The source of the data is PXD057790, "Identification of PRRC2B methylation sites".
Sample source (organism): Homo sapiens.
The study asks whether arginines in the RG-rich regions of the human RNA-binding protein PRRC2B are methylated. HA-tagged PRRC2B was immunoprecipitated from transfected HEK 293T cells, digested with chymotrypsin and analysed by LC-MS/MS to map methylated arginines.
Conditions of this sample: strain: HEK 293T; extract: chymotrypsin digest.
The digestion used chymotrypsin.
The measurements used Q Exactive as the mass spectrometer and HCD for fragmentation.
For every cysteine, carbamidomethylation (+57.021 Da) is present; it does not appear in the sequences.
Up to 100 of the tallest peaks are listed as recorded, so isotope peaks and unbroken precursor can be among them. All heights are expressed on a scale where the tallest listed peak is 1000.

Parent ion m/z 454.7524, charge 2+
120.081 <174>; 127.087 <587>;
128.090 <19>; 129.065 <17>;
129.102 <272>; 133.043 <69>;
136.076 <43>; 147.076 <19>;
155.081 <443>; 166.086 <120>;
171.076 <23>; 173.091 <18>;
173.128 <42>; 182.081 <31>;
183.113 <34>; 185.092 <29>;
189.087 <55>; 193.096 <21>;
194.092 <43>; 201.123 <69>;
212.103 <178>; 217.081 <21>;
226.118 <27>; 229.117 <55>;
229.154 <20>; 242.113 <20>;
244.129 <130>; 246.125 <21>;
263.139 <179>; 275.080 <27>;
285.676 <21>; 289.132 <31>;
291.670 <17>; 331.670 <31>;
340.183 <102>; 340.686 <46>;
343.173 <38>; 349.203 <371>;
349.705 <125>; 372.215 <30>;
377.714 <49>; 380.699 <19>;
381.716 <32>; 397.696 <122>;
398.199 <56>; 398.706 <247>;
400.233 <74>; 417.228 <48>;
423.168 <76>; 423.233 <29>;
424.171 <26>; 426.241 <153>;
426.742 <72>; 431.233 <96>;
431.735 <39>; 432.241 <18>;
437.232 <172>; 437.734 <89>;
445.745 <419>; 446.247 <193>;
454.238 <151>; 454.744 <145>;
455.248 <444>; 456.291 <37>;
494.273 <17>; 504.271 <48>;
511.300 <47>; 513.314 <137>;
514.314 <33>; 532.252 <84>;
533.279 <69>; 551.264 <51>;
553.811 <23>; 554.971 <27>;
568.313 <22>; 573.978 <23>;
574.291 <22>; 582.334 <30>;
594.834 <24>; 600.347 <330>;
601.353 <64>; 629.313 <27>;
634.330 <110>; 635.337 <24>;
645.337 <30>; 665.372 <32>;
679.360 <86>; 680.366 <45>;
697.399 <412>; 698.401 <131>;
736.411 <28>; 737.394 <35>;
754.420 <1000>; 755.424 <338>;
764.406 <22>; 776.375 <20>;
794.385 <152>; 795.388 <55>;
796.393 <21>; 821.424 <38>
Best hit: GPGPSLRPQ (confidence 99%)
Theoretical neutral mass: 907.4876 Da
Precursor mass error: +2.9 ppm
Bond coverage: 8 of 8
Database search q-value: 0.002
Order not shown by the fragments: none
Peak labels: [(147.076, "y_1"), (244.129, "y_2"), (400.233, "y_3"), (513.314, "y_4"), (600.347, "y_5"), (697.399, "y_6"), (349.203, "y_6 2+"), (754.420, "y_7"), (377.714, "y_7 2+"), (426.241, "y_8 2+"), (155.081, "b_2"), (212.103, "b_3"), (665.372, "b_7"), (381.716, "b_8 2+"), (129.065, "y_1-H2O"), (226.118, "y_2-H2O"), (582.334, "y_5-H2O"), (291.670, "y_5-H2O 2+"), (736.411, "y_7-H2O"), (737.394, "y_7-NH3"), (194.092, "b_3-H2O"), (127.087, "a_2"), (445.745, "precursor-H2O 2+"), (173.128, "int SL-CO"), (183.113, "int SL-H2O"), (185.092, "int PS"), (201.123, "int SL"), (242.113, "int GPS"), (128.090, "a_2 13C"), (349.705, "y_6 2+ 13C"), (426.742, "y_8 2+ 13C"), (446.247, "precursor-H2O 2+ 13C"), (514.314, "y_4 13C"), (601.353, "y_5 13C"), (698.401, "y_6 13C"), (755.424, "y_7 13C")]